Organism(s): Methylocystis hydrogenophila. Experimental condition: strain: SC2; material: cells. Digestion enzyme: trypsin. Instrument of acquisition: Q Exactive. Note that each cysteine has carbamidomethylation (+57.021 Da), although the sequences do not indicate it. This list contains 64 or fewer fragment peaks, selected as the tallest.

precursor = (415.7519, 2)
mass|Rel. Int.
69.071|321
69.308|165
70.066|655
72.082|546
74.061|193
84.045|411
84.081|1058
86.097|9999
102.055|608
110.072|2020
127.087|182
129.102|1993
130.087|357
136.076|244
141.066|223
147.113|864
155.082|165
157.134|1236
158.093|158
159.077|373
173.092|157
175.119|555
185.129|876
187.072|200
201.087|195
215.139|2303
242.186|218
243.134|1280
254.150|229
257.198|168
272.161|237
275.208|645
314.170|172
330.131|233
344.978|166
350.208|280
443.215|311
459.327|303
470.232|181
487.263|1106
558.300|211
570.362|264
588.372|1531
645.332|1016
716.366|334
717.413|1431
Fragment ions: 147.113 is y1+ +K, 275.208 is y2+ +K, 459.327 is y4+ +AI, 588.372 is y5+ +E, 717.413 is y6+ +E, 243.134 is b2+ +IE, 443.215 is b4+ +EA, 129.102 is y1-H2O+, 130.087 is y1-NH3+, 257.198 is y2-H2O+, 570.362 is y5-H2O+, 350.208 is y6-H2O++, 215.139 is a2+, 157.134 is internal AI-CO, 173.092 is internal EA-CO, 185.129 is internal AI, 201.087 is internal EA, 242.186 is internal IK, 314.170 is internal EAI, 330.131 is internal EEA, 84.045 is imm E-H2O, 84.081 is imm K-NH3, 86.097 is imm L/I, 102.055 is imm E
Top candidate: IEEAIKK
Match probability: 99%
Modifications: none
Formula: C37H67N9O12
Precursor mass error: -2.0 ppm
Intensity explained: 74%
Source protein: Nitrous-oxide reductase (nosZ, A0A9W6GZE9)
Position in protein: 294-300
Measured neutral mass: 829.489 Da